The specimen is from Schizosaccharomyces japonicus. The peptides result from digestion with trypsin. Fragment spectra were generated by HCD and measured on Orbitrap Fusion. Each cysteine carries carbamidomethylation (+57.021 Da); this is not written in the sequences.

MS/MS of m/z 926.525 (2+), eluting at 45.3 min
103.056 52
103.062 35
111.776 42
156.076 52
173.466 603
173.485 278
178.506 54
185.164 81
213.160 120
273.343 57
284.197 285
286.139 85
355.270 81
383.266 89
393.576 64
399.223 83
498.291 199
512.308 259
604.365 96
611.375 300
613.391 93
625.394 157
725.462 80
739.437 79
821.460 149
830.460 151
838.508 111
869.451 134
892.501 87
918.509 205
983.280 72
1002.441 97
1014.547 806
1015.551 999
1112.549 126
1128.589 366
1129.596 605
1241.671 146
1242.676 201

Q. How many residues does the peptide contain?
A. 17 amino acid residues.

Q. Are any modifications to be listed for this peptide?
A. No.

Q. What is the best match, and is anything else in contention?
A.
* VLAVDLLNPSPESELKK: 0.99

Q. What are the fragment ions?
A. 185.16 [a2]; 213.16 [b2]; 284.20 [b3]; 286.14 [internal AVD]; 355.27 [a4]; 383.27 [b4]; 399.22 [internal LAVD]; 498.29 [b5]; 604.37 [y5]; 611.38 [b6]; 830.46 [y7]; 838.51 [b8]; 1014.55 [y9]; 1015.55 [y9 M+1]; 1128.59 [y10]; 1241.67 [y11]; 1242.68 [y11 M+1]

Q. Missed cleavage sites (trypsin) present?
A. Yes; the enzyme missed 1, after K16.

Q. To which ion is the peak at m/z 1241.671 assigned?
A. The annotation at m/z 1241.671 is y11, which stands for the last 11 residues (LNPSPESELKK), charge 1+.